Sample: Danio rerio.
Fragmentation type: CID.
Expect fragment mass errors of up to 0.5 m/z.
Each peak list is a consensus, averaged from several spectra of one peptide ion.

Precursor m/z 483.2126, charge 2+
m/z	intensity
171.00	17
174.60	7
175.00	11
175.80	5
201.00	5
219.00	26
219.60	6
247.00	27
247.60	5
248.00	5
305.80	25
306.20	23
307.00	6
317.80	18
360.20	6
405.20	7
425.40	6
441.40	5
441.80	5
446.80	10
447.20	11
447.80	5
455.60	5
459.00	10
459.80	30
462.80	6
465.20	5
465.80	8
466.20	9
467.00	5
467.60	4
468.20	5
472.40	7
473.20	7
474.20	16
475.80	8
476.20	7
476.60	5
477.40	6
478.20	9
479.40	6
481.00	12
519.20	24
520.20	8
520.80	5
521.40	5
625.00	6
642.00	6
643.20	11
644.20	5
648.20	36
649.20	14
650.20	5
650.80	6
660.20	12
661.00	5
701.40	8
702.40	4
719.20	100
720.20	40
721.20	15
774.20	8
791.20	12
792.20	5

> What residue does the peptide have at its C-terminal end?
Arginine (R).

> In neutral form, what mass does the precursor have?
First m/z − 1.00728, then × 2: 964.411 Da.

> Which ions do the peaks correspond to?
175.00 -> y1 +R | 306.20 -> y2 +M | 405.20 -> y3 +V | 519.20 -> y4 +N | 648.20 -> y5 +E | 719.20 -> y6 +A | 247.00 -> b2 +DM | 447.20 -> b4 +AE | 660.20 -> b6 +NV | 791.20 -> b7 +M | 643.20 -> b6-NH3 | 774.20 -> b7-NH3 | 219.00 -> a2 | 474.20 -> parent-H2O++ | 520.20 -> y4 iso1 | 644.20 -> b6-NH3 iso1 | 649.20 -> y5 iso1 | 720.20 -> y6 iso1 | 792.20 -> b7 iso1

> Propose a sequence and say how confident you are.
DMAENVMR (high, 99%)

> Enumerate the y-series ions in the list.
y1, y2, y3, y4, y5 and y6.

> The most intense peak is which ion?
The annotation at m/z 719.20 is y6, which stands for the last 6 residues (AENVMR), charge 1+.